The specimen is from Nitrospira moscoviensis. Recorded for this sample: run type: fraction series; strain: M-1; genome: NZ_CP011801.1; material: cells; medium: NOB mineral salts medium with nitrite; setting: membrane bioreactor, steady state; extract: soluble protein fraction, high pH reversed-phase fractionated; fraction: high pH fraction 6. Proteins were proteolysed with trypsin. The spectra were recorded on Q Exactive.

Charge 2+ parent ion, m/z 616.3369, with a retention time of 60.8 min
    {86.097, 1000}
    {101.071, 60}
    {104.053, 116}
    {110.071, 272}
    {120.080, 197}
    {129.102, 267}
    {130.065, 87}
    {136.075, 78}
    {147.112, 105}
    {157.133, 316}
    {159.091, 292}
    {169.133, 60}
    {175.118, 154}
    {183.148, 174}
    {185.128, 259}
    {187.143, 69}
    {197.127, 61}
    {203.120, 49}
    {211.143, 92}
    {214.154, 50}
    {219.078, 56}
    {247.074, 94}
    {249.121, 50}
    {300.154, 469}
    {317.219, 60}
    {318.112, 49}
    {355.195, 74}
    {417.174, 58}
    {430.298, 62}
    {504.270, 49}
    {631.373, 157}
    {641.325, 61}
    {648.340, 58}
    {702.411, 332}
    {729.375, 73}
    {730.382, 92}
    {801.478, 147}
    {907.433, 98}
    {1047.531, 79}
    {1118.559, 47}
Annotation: 147.112 (y1 +K); 317.219 (y3 +GL); 430.298 (y4 +L); 631.373 (y6 +SN); 702.411 (y7 +A); 801.478 (y8 +V); 185.128 (b2 +LA); 300.154 (b3 +D); 129.102 (y1-H2O); 157.133 (a2); 219.078 (int DM-CO); 247.074 (int DM); 318.112 (int ADM); 86.097 (immonium L/I); 104.053 (immonium M)
Peptide matches: {"LADMVASNLGLK": "confident"}
Molecular formula: C53H94N14O17S
Share of listed intensity explained: 59%
Cleavages seen: 8 of 11
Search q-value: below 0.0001
Neutral mass: 1230.659 Da